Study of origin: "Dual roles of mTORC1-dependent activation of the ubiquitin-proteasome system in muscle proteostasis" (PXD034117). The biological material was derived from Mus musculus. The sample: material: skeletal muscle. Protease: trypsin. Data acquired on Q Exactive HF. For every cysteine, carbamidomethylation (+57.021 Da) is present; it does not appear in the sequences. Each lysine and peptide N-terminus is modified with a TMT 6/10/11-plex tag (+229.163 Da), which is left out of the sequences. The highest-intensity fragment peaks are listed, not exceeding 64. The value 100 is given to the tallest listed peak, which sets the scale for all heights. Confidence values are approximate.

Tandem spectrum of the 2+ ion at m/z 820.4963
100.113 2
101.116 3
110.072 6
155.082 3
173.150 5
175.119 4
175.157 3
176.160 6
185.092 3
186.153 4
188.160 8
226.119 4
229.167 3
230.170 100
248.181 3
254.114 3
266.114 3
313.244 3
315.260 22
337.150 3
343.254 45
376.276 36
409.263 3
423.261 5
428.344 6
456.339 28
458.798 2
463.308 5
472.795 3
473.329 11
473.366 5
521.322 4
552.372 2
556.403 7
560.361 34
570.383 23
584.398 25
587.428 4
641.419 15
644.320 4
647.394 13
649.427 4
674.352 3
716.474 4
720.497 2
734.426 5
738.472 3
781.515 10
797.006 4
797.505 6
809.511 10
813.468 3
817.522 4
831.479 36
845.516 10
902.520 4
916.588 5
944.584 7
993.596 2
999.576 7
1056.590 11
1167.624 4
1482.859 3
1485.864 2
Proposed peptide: LLQGPAPSSPSK
Conf.: 0.99
Lower-ranked matches: none
Modified residues: only the fixed ones
Molecular formula: C68[13C]8H128N16[15N]2O21
Calculated monoisotopic mass: 1638.9711 Da
Error: +4.3 ppm
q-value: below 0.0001
Protein: PGC-1 and ERR-induced regulator in muscle protein 1 (Perm1, Q149B8)
Organism: Mus musculus
Observed mass: 1638.978 Da
Ion assignments:
100.113 2 ?
101.116 3 ?
110.072 6 ?
155.082 3 int(GP)
173.150 5 ?
175.119 4 ?
175.157 3 ?
176.160 6 ?
185.092 3 int(PS)
186.153 4 ?
188.160 8 ?
226.119 4 int(GPA)
229.167 3 ?
230.170 100 cleaved tag
248.181 3 ?
254.114 3 ?
266.114 3 ?
313.244 3 ?
315.260 22 a1+
337.150 3 ?
343.254 45 b1+
376.276 36 y1+
409.263 3 ?
423.261 5 ?
428.344 6 a2+
456.339 28 b2+
458.798 2 ?
463.308 5 y2+
472.795 3 ?
473.329 11 ?
473.366 5 ?
521.322 4 ?
552.372 2 ?
556.403 7 a3+
560.361 34 y3+
570.383 23 ?
584.398 25 b3+
587.428 4 ?
641.419 15 b4+
644.320 4 ?
647.394 13 y4+
649.427 4 ?
674.352 3 ?
716.474 4 ?
720.497 2 ?
734.426 5 y5+
738.472 3 b5+
781.515 10 a6+
797.006 4 ?
797.505 6 ?
809.511 10 b6+
813.468 3 y6-H2O+
817.522 4 ?
831.479 36 y6+
845.516 10 ?
902.520 4 y7+
916.588 5 ?
944.584 7 ?
993.596 2 b8+
999.576 7 y8+
1056.590 11 y9+
1167.624 4 y10-NH3+
1482.859 3 ?
1485.864 2 ?